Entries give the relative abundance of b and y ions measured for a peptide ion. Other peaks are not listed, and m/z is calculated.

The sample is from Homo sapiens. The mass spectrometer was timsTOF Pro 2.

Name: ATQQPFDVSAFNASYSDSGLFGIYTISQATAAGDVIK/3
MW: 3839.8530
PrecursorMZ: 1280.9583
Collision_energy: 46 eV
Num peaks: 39
359.27 6 y3
429.21 42 b4
474.29 38 y4
531.31 71 y5
587.33 42 y12(2+)
602.35 100 y6
673.33 78 b6
673.39 52 y7
774.44 69 y8
775.92 43 y15(2+)
788.36 36 b7
804.44 59 y16(2+)
845.47 80 y9
877.97 57 y17(2+)
887.43 51 b8
963.02 44 y19(2+)
973.53 38 y10
974.46 32 b9
1045.49 58 b10
1060.56 77 y11
1107.57 41 y22(2+)
1173.65 29 y12
1189.10 42 y23(2+)
1192.56 35 b11
1232.62 53 y24(2+)
1268.13 46 y25(2+)
1274.70 41 y13
1306.61 41 b12
1325.16 22 y26(2+)
1377.64 24 b13
1398.69 38 y27(2+)
1434.21 54 y28(2+)
1437.76 12 y14
1464.68 22 b14
1477.72 34 y29(2+)
1527.26 43 y30(2+)
1550.84 29 y15
1607.86 26 y16
1627.74 18 b15

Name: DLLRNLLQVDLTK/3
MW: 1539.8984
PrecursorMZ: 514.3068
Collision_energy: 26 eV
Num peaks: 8
476.27 51 y4
575.34 92 y5
612.35 100 b5
656.90 85 y11(2+)
703.40 29 y6
725.43 8 b6
838.51 49 b7
966.57 55 b8

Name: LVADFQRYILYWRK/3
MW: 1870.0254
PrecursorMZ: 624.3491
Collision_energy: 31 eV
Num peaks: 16
284.20 16 b3
489.29 16 y3
497.26 22 b8(2+)
599.35 27 y8(2+)
652.36 10 y4
736.91 16 y10(2+)
765.44 13 y5
794.43 15 y11(2+)
829.94 73 y12(2+)
830.45 100 b7
862.97 11 b13(2+)
878.52 14 y6
879.48 24 y13(2+)
993.52 12 b8
1041.59 14 y7
1106.60 3 b9

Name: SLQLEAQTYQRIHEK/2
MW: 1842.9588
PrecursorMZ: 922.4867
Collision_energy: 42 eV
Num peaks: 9
329.18 48 b3
413.21 44 y3
442.27 100 b4
526.30 53 y4
571.31 86 b5
682.40 52 y5
871.45 81 b8
1402.71 57 y11
1515.79 70 y12